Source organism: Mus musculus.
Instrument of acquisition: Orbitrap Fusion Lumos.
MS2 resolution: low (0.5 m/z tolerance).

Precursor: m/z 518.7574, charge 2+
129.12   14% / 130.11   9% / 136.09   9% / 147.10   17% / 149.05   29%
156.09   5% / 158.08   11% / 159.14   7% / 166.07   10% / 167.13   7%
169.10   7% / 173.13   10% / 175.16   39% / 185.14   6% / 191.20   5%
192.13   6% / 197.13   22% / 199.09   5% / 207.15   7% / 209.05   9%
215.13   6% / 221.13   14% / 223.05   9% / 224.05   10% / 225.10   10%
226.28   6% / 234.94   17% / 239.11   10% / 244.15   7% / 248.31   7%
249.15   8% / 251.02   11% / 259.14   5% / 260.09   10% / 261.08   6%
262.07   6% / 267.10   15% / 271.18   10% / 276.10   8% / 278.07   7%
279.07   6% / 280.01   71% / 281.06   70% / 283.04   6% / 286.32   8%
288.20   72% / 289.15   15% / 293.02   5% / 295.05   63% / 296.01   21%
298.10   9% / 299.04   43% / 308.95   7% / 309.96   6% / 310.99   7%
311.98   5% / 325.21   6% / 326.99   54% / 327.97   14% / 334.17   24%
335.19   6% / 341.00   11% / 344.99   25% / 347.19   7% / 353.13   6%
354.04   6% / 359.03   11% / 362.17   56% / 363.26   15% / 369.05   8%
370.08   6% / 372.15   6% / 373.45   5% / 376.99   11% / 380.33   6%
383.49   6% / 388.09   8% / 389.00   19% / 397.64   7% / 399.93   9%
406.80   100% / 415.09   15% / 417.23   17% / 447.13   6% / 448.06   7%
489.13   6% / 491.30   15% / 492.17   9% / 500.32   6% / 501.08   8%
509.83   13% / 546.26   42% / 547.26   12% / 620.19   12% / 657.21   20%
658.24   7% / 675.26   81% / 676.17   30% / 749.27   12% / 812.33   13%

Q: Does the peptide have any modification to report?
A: Reportable modification: yes; ammonia loss on the N-terminus.

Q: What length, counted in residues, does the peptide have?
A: The peptide has 8 residues.

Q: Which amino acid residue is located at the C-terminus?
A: It is arginine (R).

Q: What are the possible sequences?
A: [Ammonia-loss]-QIHEEEIR, confident

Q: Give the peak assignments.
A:
175.16: y1
288.20: y2
417.23: y3
546.26: y4
675.26: y5
812.33: y6
406.80: y6++
225.10: b2
362.17: b3
491.30: b4
620.19: b5
749.27: b6
158.08: y1-NH3
271.18: y2-NH3
207.15: b2-H2O
197.13: a2
334.17: a3
509.83: precursor-H2O++
363.26: b3 iso1
547.26: y4 iso1
676.17: y5 iso1

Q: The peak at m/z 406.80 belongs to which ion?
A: m/z 406.80 is y6++: the last 6 residues (HEEEIR), charge 2+.

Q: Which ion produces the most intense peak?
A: m/z 406.80 = y6++; the last 6 residues (HEEEIR), charge 2+.

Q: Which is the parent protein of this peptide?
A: Keratin, type II cytoskeletal 8 (Krt8, P11679), residues 232 to 239.

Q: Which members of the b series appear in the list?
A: b2, b3, b4, b5 and b6.